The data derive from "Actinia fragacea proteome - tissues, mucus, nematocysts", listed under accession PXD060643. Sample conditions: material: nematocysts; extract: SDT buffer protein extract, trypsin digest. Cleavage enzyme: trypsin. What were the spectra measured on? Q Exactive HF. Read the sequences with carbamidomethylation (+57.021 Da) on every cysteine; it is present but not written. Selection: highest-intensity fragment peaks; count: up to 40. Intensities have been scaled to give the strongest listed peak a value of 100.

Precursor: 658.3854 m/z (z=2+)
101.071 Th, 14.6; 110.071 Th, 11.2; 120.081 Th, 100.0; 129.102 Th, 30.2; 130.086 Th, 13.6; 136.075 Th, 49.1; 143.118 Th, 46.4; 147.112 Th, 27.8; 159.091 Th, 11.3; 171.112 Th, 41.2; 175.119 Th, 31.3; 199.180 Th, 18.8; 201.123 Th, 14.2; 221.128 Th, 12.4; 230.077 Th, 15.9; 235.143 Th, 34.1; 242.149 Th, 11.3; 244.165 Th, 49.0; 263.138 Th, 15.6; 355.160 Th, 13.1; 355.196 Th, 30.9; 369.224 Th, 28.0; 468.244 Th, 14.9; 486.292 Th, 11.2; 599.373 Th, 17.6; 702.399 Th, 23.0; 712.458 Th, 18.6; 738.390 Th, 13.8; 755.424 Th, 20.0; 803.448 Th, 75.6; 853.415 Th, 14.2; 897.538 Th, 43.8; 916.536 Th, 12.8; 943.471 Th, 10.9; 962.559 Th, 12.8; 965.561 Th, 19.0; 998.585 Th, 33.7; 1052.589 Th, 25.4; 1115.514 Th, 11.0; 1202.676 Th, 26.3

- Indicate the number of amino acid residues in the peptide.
  Residues: 12.

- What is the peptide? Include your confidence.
  IGFTGQLLIEPK
How sure: near certain

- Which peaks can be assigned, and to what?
  y1 (147.112), y2 (244.165), y4 (486.292), y5 (599.373), y6 (712.458), y8 (897.538), y9 (998.585), y11 (1202.676), b2 (171.112), y1-H2O (129.102), y1-NH3 (130.086), y3-H2O (355.196), a2 (143.118), internal QL (242.149), imm(Q) (101.071), imm(F) (120.081)